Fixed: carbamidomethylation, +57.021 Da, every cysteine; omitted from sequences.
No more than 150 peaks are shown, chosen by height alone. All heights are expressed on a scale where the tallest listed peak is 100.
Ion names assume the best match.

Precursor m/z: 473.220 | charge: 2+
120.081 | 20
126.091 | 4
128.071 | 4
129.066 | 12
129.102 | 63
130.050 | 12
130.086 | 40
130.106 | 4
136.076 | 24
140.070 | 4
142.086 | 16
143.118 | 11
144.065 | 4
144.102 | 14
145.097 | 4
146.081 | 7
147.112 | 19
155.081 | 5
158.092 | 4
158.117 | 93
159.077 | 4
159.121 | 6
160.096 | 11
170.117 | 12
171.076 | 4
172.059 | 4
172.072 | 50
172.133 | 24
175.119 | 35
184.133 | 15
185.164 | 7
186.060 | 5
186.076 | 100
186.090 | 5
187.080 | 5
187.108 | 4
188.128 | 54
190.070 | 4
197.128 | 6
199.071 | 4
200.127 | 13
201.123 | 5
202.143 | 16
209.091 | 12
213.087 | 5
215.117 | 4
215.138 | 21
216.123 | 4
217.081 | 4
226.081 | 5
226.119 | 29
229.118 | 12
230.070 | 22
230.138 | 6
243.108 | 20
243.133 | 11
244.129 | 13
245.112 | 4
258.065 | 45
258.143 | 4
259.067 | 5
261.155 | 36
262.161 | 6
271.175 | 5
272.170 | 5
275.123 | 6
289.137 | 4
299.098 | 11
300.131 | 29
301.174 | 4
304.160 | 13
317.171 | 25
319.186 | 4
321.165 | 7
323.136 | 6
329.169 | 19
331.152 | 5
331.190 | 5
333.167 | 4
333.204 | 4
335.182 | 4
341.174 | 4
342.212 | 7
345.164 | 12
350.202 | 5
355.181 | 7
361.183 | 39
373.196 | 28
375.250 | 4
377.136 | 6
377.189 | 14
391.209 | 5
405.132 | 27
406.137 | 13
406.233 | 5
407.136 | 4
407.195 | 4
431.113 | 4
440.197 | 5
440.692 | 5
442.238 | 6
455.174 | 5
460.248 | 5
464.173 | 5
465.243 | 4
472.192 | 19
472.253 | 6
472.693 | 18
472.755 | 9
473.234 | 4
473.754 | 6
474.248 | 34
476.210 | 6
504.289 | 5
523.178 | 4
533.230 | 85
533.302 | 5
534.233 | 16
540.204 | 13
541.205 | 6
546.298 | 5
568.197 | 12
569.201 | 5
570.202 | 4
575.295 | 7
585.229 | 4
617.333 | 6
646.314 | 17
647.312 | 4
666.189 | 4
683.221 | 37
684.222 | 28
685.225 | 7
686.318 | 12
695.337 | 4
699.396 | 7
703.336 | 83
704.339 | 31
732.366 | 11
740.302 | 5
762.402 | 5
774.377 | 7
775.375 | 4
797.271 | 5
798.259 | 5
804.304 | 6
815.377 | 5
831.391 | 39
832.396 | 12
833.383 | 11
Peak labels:
175.12  y1
304.16  y2
361.18  y3
476.21  y4
533.23  y5
646.31  y6
703.34  y7
774.38  y8
831.39  y9
172.07  b2
243.11  b3
300.13  b4
158.09  y1-NH3
407.20  y9-H2O^2
215.12  a3
534.23  y5 isotope
647.31  y6 isotope
704.34  y7 isotope
775.38  y8 isotope
832.40  y9 isotope
Leading candidate: [+43.0058]-AGAGLGDGER, near certain, 99%
Modified residues: carbamylation on the N-terminus; Explained intensity: 25%; Bonds covered: 9 of 9; Source protein: Serrate RNA effector molecule homolog (SRRT, Q9BXP5); Position in protein: 291-300

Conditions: The specimen is from Homo sapiens. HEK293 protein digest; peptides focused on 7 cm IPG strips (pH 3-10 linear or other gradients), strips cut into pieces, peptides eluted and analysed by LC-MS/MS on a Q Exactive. Experimental condition: run type: fraction series; strain: HEK293; material: cells; dose: 250 µg peptide; fraction: 01. Proteolytic enzyme: trypsin. Fragmented using HCD.